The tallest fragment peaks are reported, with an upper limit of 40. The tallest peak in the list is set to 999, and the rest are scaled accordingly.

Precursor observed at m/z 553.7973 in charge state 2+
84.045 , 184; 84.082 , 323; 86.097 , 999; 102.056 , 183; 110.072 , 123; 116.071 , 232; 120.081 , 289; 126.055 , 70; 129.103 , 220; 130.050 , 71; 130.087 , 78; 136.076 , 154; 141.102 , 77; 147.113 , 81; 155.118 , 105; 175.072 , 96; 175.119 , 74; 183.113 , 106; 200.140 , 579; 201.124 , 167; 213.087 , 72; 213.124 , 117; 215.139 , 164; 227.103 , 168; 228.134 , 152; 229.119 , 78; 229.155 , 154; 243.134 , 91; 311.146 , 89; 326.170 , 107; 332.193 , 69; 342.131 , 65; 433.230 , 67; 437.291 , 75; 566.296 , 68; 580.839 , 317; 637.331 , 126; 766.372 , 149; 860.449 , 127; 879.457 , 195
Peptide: NILEASFNAK 99%
PTMs: none
Elemental formula: C49H79N13O16
Precursor mass error: +3.0 ppm
Explained intensity: 62%
Measured neutral mass: 1105.580 Da
Order not fixed by the main ion series: N1-I2, S6-F7, N8-A9
Fragment assignments: 84.045 = E-H2O immonium | 84.082 = K-NH3 immonium | 86.097 = L/I immonium | 102.056 = E immonium | 120.081 = F immonium | 129.103 = y1-H2O | 130.087 = y1-NH3 | 147.113 = y1 | 200.140 = a2 | 201.124 = y2-NH3 | 215.139 = internal LE-CO | 228.134 = b2 | 243.134 = internal LE | 332.193 = y3 | 566.296 = y5 | 637.331 = y6 | 766.372 = y7 | 879.457 = y8

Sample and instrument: Protein cleavage by trypsin. The instrument used was Q Exactive.